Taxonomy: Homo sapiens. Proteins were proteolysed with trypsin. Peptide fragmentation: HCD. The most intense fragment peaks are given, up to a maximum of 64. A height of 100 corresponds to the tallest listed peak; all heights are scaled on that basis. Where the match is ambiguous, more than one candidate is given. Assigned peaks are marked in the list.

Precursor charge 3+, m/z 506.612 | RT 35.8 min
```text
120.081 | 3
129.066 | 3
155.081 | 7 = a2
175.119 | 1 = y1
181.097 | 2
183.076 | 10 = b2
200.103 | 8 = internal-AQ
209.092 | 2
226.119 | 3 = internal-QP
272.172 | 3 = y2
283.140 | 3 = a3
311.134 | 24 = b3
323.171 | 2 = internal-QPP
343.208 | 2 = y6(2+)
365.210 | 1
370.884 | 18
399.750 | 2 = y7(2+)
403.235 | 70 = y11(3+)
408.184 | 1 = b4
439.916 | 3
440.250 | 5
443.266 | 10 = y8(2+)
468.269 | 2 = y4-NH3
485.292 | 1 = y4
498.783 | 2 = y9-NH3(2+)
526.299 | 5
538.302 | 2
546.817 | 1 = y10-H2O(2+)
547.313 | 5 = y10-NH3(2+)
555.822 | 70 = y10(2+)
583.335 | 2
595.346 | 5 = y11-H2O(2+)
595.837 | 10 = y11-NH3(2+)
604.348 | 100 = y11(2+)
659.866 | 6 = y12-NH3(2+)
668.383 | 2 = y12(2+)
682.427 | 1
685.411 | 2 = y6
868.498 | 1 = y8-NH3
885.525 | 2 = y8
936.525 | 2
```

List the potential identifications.
[Gln->pyro-Glu]-QAQPPQSLSLGRPR, 99%